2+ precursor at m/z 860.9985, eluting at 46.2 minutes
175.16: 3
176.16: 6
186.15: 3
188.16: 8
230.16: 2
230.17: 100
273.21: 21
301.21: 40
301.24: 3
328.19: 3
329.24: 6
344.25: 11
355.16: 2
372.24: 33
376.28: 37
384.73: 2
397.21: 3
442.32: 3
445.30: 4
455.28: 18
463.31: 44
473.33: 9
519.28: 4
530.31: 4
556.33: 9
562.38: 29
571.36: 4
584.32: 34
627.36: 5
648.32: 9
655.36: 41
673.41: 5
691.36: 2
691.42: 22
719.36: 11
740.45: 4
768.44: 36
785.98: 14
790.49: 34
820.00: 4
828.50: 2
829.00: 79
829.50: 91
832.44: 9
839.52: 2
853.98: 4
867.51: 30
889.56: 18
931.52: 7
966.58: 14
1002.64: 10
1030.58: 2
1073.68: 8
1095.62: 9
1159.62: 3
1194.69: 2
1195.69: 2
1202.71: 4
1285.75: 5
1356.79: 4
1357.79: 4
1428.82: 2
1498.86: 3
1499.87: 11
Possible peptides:
* (tmt)-AAM(ox)EALVVEVSK(tmt) [confident, 99%]
PTMs: a TMT 6/10/11-plex tag on the N-terminus, oxidation on M3 and a TMT 6/10/11-plex tag on K12
Calculated mass: 1719.9847 Da
Intensity explained: 88%
Cleavages seen: 11 of 11
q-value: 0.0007
Neutral mass: 1719.982 Da
Annotated peaks:
m/z 376.28: y1
m/z 463.31: y2
m/z 562.38: y3
m/z 691.42: y4
m/z 790.49: y5
m/z 889.56: y6
m/z 1002.64: y7
m/z 1073.68: y8
m/z 1202.71: y9
m/z 301.21: b1
m/z 372.24: b2
m/z 519.28: b3
m/z 648.32: b4
m/z 719.36: b5
m/z 832.44: b6
m/z 931.52: b7
m/z 1030.58: b8
m/z 1159.62: b9
m/z 445.30: y2-H2O
m/z 673.41: y4-H2O
m/z 1285.75: y10-CH4SO
m/z 1356.79: y11-CH4SO
m/z 455.28: b3-CH4SO
m/z 584.32: b4-CH4SO
m/z 655.36: b5-CH4SO
m/z 768.44: b6-CH4SO
m/z 867.51: b7-CH4SO
m/z 966.58: b8-CH4SO
m/z 1095.62: b9-CH4SO
m/z 1194.69: b10-CH4SO
m/z 273.21: a1
m/z 344.25: a2
m/z 691.36: a5
m/z 829.00: precursor-CH4SO++
m/z 328.19: internal-VVE
m/z 230.17: intact tag
m/z 829.50: precursor-CH4SO++ M+1
m/z 1195.69: b10-CH4SO M+1
m/z 1357.79: y11-CH4SO M+1

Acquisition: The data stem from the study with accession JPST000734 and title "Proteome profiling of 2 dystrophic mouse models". Sample: Mus musculus. Experimental condition: strain: C57BL/6 background; material: tibialis anterior muscle; health: mixed: healthy and Duchenne muscular dystrophy models; multiplexed genotypes: wild type, mdx, mdx52 (3 mice each); fraction: IEF fraction 50. The proteins underwent trypsin digestion. Fragmentation was carried out by HCD, with Q Exactive as the instrument.